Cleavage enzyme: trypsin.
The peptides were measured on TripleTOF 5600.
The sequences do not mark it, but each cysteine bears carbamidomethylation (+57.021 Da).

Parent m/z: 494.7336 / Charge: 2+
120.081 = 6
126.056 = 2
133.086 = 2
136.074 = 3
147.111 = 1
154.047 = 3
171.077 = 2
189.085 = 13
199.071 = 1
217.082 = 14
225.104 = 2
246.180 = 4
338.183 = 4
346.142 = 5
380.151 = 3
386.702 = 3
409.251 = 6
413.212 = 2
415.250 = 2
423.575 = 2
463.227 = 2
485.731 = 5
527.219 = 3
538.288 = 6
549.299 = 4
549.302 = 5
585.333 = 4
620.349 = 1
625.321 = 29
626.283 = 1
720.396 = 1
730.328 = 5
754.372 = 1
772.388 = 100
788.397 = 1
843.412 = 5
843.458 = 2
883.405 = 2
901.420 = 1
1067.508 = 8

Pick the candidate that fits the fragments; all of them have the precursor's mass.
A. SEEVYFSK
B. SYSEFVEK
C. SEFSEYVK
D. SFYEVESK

C
Ion matches (b and y): 5 for A, 2 for B, 9 for C and 5 for D.

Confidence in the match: almost certain, 99%
Peaks accounted for: 147.111 y1; 246.180 y2; 409.251 y3; 538.288 y4; 625.321 y5; 772.388 y6; 386.702 y6(2+); 901.420 y7; 217.082 b2; 754.372 y6-H2O; 883.405 y7-H2O; 199.071 b2-H2O; 346.142 b3-H2O; 189.085 a2; 485.731 prec-H2O(2+); 120.081 imm. F; 136.074 imm. Y